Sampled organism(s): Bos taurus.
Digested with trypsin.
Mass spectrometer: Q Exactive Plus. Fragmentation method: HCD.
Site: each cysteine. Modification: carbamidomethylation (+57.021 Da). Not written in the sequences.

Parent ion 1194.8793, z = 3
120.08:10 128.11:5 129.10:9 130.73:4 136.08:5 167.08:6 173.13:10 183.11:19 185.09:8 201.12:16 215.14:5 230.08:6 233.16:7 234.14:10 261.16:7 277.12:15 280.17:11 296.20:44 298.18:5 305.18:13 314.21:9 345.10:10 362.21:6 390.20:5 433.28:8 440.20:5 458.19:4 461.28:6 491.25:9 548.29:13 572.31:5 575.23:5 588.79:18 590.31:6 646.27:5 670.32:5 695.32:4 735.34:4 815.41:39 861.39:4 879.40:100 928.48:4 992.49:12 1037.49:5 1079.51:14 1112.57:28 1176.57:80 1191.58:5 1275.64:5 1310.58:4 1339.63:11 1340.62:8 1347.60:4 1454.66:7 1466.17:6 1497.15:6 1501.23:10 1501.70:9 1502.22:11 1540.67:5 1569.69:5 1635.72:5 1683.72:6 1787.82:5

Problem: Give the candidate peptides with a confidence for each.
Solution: VTLFEGENFQGCKFELNDDYPSLPSM(+15.99)GWASK - 99%

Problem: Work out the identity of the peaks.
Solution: y2 234.14 | y3 305.18 | y5 548.29 | y6 695.32 | y8 879.40 | y8 2+ 440.20 | y9 992.49 | y10 1079.51 | y11 1176.57 | y11 2+ 588.79 | y12 1339.63 | y12 2+ 670.32 | y13 1454.66 | y14 1569.69 | y15 1683.72 | y26 2+ 1497.15 | b2 201.12 | b3 314.21 | b4 461.28 | b5 590.31 | b9 1037.49 | y1-H2O 129.10 | y8-CH4SO 815.41 | y8-H2O 861.39 | y11-CH4SO 1112.57 | y12-CH4SO 1275.64 | b2-H2O 183.11 | b3-H2O 296.20 | b5-H2O 572.31 | a2 173.13 | a4 433.28 | internal PS-H2O 167.08 | internal PS 185.09 | internal TL 215.14 | internal ND 230.08 | internal LF-CO 233.16 | internal LF 261.16 | internal FE 277.12 | internal PSL-H2O 280.17 | internal PSL 298.18 | internal NDD 345.10 | internal TLF 362.21 | internal LFE 390.20 | internal LNDD 458.19 | internal PSM(+15.99)GW 575.23 | internal PSM(+15.99)GWA 646.27 | Imm-F 120.08 | Imm-Y 136.08